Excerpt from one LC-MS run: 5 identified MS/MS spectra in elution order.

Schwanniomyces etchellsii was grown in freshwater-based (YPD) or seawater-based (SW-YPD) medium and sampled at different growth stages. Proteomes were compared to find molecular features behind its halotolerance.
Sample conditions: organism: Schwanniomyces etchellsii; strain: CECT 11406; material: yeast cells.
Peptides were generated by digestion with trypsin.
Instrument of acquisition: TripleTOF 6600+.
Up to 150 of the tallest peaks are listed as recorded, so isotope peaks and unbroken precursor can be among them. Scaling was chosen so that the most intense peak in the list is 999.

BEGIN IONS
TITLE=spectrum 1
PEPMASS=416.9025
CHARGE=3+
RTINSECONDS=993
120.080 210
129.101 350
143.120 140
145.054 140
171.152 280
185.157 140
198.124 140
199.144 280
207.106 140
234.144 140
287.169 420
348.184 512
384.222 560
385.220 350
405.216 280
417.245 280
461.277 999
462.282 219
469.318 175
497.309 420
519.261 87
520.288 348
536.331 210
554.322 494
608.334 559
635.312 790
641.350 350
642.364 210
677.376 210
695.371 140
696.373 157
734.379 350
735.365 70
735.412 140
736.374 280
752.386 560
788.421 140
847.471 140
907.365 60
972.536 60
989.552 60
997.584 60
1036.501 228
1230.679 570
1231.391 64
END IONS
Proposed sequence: KTGPLGSFINSK - 99%
Theoretical neutral mass: 1247.6874 Da
Intensity explained: 53%
Measured neutral mass: 1247.686 Da
Interpreted peaks: y2 at 234.144; y3 at 348.184; y4 at 461.277; y5 at 608.334; y6 at 695.371; y7 at 752.386; b3 at 287.169; b4 at 384.222; b5 at 497.309; b6 at 554.322; b7 at 641.350; b8 at 788.421; y1-H2O at 129.101; y7-H2O at 734.379; y7-NH3 at 735.365; y8-H2O at 847.471; immonium F at 120.080; y4 iso1 at 462.282

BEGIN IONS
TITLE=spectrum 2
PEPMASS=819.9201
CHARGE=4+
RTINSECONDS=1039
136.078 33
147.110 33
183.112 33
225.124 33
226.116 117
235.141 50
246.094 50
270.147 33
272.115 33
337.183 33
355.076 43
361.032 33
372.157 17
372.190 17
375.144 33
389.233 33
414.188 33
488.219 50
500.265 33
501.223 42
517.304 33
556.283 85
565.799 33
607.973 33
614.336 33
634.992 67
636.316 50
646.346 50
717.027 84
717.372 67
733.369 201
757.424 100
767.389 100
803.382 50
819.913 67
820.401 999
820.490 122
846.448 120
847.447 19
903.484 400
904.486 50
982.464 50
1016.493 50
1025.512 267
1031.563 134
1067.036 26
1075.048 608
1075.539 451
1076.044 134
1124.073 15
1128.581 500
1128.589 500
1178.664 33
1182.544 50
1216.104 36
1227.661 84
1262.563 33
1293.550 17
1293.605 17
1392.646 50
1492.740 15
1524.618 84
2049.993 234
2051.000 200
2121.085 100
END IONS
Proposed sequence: NKEEKKPISAVDEHESVEVPQGLSEQLEK - 90%
Theoretical neutral mass: 3275.6521 Da
Intensity explained: 48%
Measured neutral mass: 3275.651 Da
Interpreted peaks: y1 at 147.110; y3 at 389.233; y4 at 517.304; y5 at 646.346; y6 at 733.369; y7 at 846.448; y8 at 903.484; y10 at 1128.589; y11 at 1227.661; y11++ at 614.336; b3 at 372.190; b4 at 501.223; b6 at 757.424; b16+++ at 607.973; b18 at 2049.993; b18++ at 1025.512; b19++ at 1075.048; b19+++ at 717.027; b22++ at 1216.104; y4-NH3 at 500.265; y10-NH3++ at 556.283; b2-NH3 at 226.116; b18-H2O++ at 1016.493; b27-NH3++ at 1492.740; y7 iso1 at 847.447; y8 iso1 at 904.486; b18 iso1 at 2051.000

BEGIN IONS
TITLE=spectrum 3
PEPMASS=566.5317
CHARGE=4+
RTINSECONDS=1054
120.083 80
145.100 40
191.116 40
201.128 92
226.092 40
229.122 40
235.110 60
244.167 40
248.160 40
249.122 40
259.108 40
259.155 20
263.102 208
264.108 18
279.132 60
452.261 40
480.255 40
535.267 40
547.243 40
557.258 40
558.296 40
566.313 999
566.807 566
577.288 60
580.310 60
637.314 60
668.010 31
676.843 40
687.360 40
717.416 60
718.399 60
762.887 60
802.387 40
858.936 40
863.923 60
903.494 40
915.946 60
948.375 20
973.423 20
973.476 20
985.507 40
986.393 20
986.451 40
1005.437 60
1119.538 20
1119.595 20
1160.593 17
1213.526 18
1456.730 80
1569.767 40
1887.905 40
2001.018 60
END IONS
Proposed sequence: FDLGNLM[Oxidation]SLHGEGASEEKGKK - 90%
Theoretical neutral mass: 2262.0950 Da
Intensity explained: 24%
Measured neutral mass: 2262.098 Da
Interpreted peaks: y6 at 718.399; y11 at 1119.538; y14 at 1456.730; y15++ at 802.387; y15+++ at 535.267; y16++ at 858.936; y17++ at 915.946; y18 at 1887.905; y19 at 2001.018; b2 at 263.102; b5 at 547.243; y13-NH3++ at 676.843; b19-NH3++ at 986.451; a2 at 235.110; immonium F at 120.083; b2 iso1 at 264.108

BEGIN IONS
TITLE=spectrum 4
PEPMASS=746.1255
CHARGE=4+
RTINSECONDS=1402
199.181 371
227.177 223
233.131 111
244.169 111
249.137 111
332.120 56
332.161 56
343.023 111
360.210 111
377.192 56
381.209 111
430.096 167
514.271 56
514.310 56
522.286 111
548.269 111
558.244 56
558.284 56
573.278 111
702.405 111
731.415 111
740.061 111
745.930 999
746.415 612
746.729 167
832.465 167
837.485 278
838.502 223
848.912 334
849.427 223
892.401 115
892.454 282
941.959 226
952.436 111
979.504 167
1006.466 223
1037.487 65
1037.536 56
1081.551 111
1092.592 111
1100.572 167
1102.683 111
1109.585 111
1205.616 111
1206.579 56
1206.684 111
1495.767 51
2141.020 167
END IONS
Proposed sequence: IITLGNQTEEVSPNTFEEFGKENKEK - 90%
Theoretical neutral mass: 2980.4666 Da
Intensity explained: 25%
Measured neutral mass: 2980.473 Da
Interpreted peaks: y7 at 832.465; y8 at 979.504; y14++ at 848.912; y16++ at 941.959; y17++ at 1006.466; y18 at 2141.020; b2 at 227.177; b10-H2O at 1081.551; a2 at 199.181

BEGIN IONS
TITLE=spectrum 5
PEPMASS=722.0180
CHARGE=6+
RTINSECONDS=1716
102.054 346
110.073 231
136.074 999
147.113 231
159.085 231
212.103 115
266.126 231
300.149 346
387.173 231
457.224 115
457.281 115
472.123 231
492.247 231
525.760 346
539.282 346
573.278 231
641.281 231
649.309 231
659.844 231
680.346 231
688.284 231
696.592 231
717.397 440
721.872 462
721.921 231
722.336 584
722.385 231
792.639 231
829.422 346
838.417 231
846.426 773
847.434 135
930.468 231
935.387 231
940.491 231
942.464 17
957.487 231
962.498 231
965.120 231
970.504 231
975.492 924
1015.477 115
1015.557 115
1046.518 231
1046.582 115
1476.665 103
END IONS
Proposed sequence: HQDVTVFLHTASPFHFNTDNVEKDLYQPAEEGTNNALK - 90%
Theoretical neutral mass: 4326.0618 Da
Intensity explained: 51%
Measured neutral mass: 4326.064 Da
Interpreted peaks: y1 at 147.113; y7 at 717.397; y8 at 846.426; y9 at 975.492; y10 at 1046.518; b2 at 266.126; b6 at 680.346; b8 at 940.491; b9++ at 539.282; b15+++ at 573.278; b25+++ at 965.120; y8-NH3 at 829.422; y9-H2O at 957.487; b12-H2O++ at 659.844; immonium E at 102.054; immonium H at 110.073; immonium Y at 136.074; y8 iso1 at 847.434